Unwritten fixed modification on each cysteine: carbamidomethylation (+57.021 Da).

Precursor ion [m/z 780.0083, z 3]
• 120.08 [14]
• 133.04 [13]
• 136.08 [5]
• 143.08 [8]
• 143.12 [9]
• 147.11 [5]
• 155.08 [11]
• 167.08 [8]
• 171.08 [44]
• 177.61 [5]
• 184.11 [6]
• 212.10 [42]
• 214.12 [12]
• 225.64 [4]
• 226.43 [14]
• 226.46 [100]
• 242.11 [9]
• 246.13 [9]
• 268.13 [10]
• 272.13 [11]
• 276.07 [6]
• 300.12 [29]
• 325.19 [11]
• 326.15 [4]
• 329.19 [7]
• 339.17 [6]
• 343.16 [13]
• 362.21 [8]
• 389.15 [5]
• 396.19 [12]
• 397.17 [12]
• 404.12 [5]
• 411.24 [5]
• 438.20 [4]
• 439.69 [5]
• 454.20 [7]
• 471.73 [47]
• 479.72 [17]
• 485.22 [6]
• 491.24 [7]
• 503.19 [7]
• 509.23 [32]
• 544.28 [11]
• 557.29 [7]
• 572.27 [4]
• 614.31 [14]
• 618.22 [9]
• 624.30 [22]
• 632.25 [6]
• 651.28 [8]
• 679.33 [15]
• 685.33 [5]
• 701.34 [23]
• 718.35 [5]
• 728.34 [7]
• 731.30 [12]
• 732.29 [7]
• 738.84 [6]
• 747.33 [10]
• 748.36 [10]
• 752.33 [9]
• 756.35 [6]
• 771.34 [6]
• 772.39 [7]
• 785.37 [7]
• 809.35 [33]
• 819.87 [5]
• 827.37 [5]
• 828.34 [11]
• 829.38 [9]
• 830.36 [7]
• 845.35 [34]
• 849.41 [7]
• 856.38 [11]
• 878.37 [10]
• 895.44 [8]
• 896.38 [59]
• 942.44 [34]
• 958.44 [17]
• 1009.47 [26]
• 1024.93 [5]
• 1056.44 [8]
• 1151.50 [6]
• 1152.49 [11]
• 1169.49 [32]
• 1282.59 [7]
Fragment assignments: 147.11 [y1 +K] | 362.21 [y3 +NT] | 491.24 [y4 +E] | 246.13 [y4(2+)] | 651.28 [y5 +C] | 326.15 [y5(2+)] | 752.33 [y6 +T] | 809.35 [y7 +G] | 896.38 [y8 +S] | 1009.47 [y9 +L] | 1169.49 [y10 +C] | 1282.59 [y11 +I] | 747.33 [y13(2+) +PN] | 214.12 [b2 +VN] | 343.16 [b3 +E] | 503.19 [b4 +C] | 618.22 [b5 +D] | 731.30 [b6 +L] | 845.35 [b7 +N] | 1056.44 [b9 +PN] | 878.37 [y8-18] | 439.69 [y8-18(2+)] | 738.84 [y13-17(2+)] | 1152.49 [b10-17] | 325.19 [LNP internal] | 389.15 [CDL internal] | 485.22 [PNIC internal] | 685.33 [PNICLS internal] | 133.04 [C(cam) immonium]
Sequences that fit:
1) VNECDLNPNICLSGTCENTK - 99%
Precursor error: -0.2 ppm | Intensity explained: 33% | Cleavages seen: 16 of 19 | Protein's organism: Homo sapiens | Neutral mass: 2337.003 Da | Peptide ends: one end was not made by the enzyme | Stretches of unproven order: V1-N2, P8-N9, N18-T19

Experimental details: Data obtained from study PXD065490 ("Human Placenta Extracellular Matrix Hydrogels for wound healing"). Organism of origin: Homo sapiens. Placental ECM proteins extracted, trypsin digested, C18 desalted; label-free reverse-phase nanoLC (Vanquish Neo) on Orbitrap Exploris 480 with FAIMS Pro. Sample conditions: material: decellularized placental extracellular matrix. Peptides were produced with trypsin as the protease. The spectra were recorded on Orbitrap Exploris 480.